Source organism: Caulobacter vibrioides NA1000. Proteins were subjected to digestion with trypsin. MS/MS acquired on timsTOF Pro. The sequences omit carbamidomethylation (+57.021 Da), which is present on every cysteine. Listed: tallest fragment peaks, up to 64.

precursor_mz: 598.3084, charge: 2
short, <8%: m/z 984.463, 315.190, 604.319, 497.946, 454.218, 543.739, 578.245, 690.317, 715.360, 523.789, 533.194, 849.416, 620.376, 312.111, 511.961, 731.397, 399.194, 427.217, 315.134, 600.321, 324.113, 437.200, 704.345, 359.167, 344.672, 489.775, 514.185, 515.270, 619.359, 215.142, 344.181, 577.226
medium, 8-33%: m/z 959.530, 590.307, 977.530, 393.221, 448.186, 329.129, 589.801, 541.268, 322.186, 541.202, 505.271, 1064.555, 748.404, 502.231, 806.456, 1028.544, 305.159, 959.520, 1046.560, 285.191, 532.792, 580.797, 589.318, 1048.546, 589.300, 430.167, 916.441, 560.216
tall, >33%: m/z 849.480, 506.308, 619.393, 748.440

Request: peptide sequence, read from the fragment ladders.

Converting the precursor at m/z 598.3084 (2+) to neutral mass gives 1194.602 Da.

Beginning at water plus a proton (19.018), read the y ions from the C-terminus:
y2 322.186: +303.168 = a gap that could be F + R
y3 393.221: +71.035 = A
y4 506.308: +113.087 = L/I
y5 619.393: +113.085 = L/I
y6 748.440: +129.047 = E
y7 849.480: +101.040 = T
y8 977.530: +128.050 = Q
y9 1064.555: +87.025 = S
What remains between the final y ion and the whole peptide (MH+)? 131.05 = M

Reading the b ions from the N-terminus, with a proton (1.007) as the start:
b 448.186: +447.179 = residues not identified by this step
b 577.226: +129.040 = E
b 690.317: +113.091 = L/I

From these steps alone: MSQTELLA[303.168]. I and L are not distinguished.

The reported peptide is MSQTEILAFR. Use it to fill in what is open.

Gap 303.168 -> FR (303.170)
Calculated mass 1194.607 Da; observed 1194.602 Da.

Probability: 0.99
Marked peaks:
ion	m/z
y2-NH3	305.159
y2	322.186
b3-H2O	329.129
int TEI	344.181
y3	393.221
b4-H2O	430.167
b4	448.186
y4	506.308
y9-H2O²⁺	523.789
y9²⁺	532.792
b5	577.226
precursor-H2O²⁺	589.300
precursor-NH3²⁺	589.801
y5	619.393
b6	690.317
y6-NH3	731.397
y6	748.440
y7	849.480
y8-H2O	959.530
y8	977.530
y9-H2O	1046.560
y9	1064.555